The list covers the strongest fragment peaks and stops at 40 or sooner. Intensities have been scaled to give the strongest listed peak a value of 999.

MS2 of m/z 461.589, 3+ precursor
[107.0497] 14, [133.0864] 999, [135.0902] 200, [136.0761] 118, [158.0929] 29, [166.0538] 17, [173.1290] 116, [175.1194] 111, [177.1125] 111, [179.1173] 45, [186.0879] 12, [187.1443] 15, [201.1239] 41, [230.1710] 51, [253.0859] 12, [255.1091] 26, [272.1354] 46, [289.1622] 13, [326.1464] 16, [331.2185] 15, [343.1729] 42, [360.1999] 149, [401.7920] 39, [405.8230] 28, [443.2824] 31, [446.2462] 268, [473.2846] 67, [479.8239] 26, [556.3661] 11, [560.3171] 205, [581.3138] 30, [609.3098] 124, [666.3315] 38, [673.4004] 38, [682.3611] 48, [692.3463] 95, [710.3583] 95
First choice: (+229.16)-TDYTLSIANR
Estimated confidence: 99%
Could also be: nothing close
Mods: a TMT 6/10/11-plex tag on the N-terminus | Theoretical neutral mass: 1381.7404 Da | Bonds covered: 9 of 9 | Neutral mass: 1381.745 Da | Stretches of unproven order: none
Fragment ions: 175.1194 is y1, 289.1622 is y2, 360.1999 is y3, 473.2846 is y4, 560.3171 is y5, 673.4004 is y6, 331.2185 is b1, 446.2462 is b2, 609.3098 is b3, 710.3583 is b4, 158.0929 is y1-NH3, 272.1354 is y2-NH3, 343.1729 is y3-NH3, 692.3463 is b4-H2O, 581.3138 is a3, 682.3611 is a4, 173.1290 is internal LS-CO, 186.0879 is internal AN, 201.1239 is internal LS, 136.0761 is imm. Y, 230.1710 is tag ion

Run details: Proteolytic enzyme: trypsin. Analysis was carried out on Q Exactive HF.